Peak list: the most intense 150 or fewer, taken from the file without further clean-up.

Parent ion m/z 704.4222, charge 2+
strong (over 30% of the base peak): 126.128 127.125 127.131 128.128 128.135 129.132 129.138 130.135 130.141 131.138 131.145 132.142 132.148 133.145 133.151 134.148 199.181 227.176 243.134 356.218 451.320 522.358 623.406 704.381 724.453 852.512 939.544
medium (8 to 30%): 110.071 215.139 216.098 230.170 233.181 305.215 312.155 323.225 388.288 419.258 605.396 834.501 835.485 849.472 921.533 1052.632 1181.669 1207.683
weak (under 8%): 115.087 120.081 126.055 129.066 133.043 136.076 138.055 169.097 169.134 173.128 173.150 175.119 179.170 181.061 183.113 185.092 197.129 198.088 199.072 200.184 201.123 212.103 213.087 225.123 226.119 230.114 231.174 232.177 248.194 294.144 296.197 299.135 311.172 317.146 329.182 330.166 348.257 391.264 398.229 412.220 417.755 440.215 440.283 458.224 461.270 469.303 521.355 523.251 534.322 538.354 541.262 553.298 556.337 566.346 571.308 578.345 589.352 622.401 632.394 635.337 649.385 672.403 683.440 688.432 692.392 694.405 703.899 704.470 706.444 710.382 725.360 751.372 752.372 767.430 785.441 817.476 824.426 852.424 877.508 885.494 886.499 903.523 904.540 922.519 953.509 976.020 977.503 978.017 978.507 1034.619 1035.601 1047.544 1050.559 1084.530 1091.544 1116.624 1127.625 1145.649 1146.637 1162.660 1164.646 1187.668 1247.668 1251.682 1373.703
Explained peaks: 126.128 [tag reporter], 127.125 [tag reporter], 127.131 [tag reporter], 128.128 [tag reporter], 128.135 [tag reporter], 129.132 [tag reporter], 129.138 [tag reporter], 130.135 [tag reporter], 130.141 [tag reporter], 131.138 [tag reporter], 131.145 [tag reporter], 132.142 [tag reporter], 132.148 [tag reporter], 133.145 [tag reporter], 133.151 [tag reporter], 134.148 [tag reporter], 173.128 [internal LS-CO], 183.113 [internal LS-H2O], 198.088 [internal SQ-H2O], 199.181 [a2], 200.184 [a2 M+1], 201.123 [internal LS], 212.103 [internal QT-H2O], 215.139 [internal IE-CO], 216.098 [internal SQ], 225.123 [internal IE-H2O], 227.176 [b2], 230.114 [internal QT], 243.134 [internal IE], 299.135 [internal SQT-H2O], 305.215 [intact tag], 311.172 [internal LSQ-H2O], 312.155 [internal ELS-H2O], 317.146 [internal SQT], 329.182 [internal LSQ], 330.166 [internal ELS], 356.218 [b3], 417.755 [y5-H2O^2], 451.320 [y1], 458.224 [internal ELSQ], 461.270 [y6-H2O^2], 469.303 [b4], 522.358 [y2], 556.337 [b5], 605.396 [y3-H2O], 623.406 [y3], 706.444 [y4-H2O], 724.453 [y4], 767.430 [b7-H2O], 785.441 [b7], 834.501 [y5-H2O], 835.485 [y5-NH3], 852.512 [y5], 921.533 [y6-H2O], 922.519 [y6-NH3], 939.544 [y6], 1034.619 [y7-H2O], 1035.601 [y7-NH3], 1052.632 [y7], 1164.646 [y8-NH3], 1181.669 [y8]
ID: IIELSQTTAK[TMTpro]
Chance of being right: 99%
Mods: a TMTpro tag on K10
Calculated mass: 1406.8305 Da
Precursor error: -0.5 ppm
Backbone bonds with an ion: 8 of 9
Observed mass: 1406.830 Da
Order not fixed by the main ion series: none

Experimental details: Derived from Rattus norvegicus. Cleavage enzyme: trypsin. The mass spectrometer used for acquisition was Q Exactive HF.